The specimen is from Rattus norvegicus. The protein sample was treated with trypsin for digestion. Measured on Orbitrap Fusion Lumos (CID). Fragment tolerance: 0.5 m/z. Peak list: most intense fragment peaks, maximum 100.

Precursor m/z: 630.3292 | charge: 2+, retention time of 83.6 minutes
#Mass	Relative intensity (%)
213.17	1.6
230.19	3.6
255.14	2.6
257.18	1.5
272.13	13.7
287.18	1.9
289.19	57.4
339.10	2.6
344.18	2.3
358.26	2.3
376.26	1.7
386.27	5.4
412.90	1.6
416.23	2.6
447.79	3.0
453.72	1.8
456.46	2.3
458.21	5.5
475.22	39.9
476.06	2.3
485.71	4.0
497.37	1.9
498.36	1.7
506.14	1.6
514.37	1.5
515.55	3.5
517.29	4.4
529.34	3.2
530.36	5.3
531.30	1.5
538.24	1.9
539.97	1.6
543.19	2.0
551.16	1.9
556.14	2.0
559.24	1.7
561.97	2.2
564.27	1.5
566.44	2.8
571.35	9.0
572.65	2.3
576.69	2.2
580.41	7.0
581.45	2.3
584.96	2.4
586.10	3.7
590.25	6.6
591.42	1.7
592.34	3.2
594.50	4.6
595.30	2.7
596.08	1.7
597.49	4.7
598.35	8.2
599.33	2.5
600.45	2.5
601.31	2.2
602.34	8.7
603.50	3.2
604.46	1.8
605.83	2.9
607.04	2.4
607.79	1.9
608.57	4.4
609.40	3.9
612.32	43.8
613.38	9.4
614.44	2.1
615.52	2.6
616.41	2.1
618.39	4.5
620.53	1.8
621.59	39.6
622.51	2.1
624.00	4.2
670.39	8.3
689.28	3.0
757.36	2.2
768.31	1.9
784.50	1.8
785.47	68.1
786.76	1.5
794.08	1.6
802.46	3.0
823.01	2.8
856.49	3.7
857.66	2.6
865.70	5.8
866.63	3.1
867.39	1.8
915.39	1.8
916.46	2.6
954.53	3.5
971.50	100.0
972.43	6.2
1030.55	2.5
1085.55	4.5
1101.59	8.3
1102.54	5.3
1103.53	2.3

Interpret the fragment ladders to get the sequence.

Precursor m/z 630.3292, charge 2+, neutral mass 1258.644 Da.

With water plus a proton (19.018) as the starting point, the y ladder from the C-terminus reads:
y2 289.19: +270.17 = a gap that fits N + R (order open)
y(n) 475.22: +186.03 = a gap that fits W, or A + D, or E + G, or S + V (order open)
y(n) 590.25: +115.03 = D
y(n) 689.28: +99.03 = V
y(n) 802.46: +113.18 = L/I
y(n) 916.46: +114.00 = N
Spacing between the final y ion and MH+: 343.19 = N with the terminal +229.16

b series (read from the N-terminus; start 1.007, a proton):
b1 344.18: +343.17 = N with the terminal +229.16
b3 571.35: +227.17 = a gap that fits A + R, or L/I + N, or Q + V (order open)
b4 670.39: +99.04 = V
b5 785.47: +115.08 = D
b6 856.49: +71.02 = A
b7 971.50: +115.01 = D
b8 1085.55: +114.05 = N
Last b ion to MH+ minus water: 156.09 = R

The spectrum is assigned to [TMT6plex]-NNLVDADNR, calculated mass 1258.647 Da. The ladders do not distinguish L from I.

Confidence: 0.99
Labelled peaks:
* 272.13 = y2-NH3
* 289.19 = y2
* 344.18 = b1
* 386.27 = y3-H2O
* 475.22 = y4
* 476.06 = y4+i
* 571.35 = b3
* 590.25 = y5
* 591.42 = y5+i
* 621.59 = p-H2O²⁺
* 670.39 = b4
* 689.28 = y6
* 785.47 = b5
* 802.46 = y7
* 856.49 = b6
* 857.66 = b6+i
* 916.46 = y8
* 954.53 = b7-NH3
* 971.50 = b7
* 972.43 = b7+i
* 1085.55 = b8